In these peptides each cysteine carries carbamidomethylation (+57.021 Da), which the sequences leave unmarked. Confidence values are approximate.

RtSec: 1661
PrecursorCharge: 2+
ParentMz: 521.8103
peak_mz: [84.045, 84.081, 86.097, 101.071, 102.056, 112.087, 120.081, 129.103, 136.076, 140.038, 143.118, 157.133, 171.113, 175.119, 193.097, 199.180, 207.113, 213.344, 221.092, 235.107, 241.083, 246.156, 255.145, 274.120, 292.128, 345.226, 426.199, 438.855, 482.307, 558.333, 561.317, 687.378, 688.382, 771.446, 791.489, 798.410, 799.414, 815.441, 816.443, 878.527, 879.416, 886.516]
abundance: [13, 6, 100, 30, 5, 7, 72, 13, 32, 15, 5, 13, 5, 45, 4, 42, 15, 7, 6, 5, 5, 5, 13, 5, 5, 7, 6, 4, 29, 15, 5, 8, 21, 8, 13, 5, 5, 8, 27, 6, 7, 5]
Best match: FSGIRPLPR
Confidence: 99%
Theoretical neutral mass: 1041.6083 Da | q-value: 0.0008 | Neutral mass: 1041.606 Da
Assigned peaks: 86.097 is imm(L/I) | 112.087 is imm(R-NH3) | 120.081 is imm(F) | 143.118 is int(GI-CO) | 171.113 is int(GI) | 175.119 is y1+ | 207.113 is a2+ | 235.107 is b2+ | 255.145 is y2-NH3+ | 274.120 is b3-H2O+ | 292.128 is b3+ | 482.307 is y4+ | 561.317 is b5+ | 771.446 is b7+ | 791.489 is y7-NH3+ | 878.527 is y8-NH3+
Probable second peptide in the scan: LLQEGGVVAR [z=2] - 246.156 is y2+ | 345.226 is y3+ | 558.333 is y6+ | 687.378 is y7+ | 815.441 is y8+

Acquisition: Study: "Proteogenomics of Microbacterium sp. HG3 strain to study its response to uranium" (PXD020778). This sample is of Microbacterium sp. origin. Experimental condition: strain: HG3. Proteolytic enzyme: trypsin. The instrument was Q Exactive HF.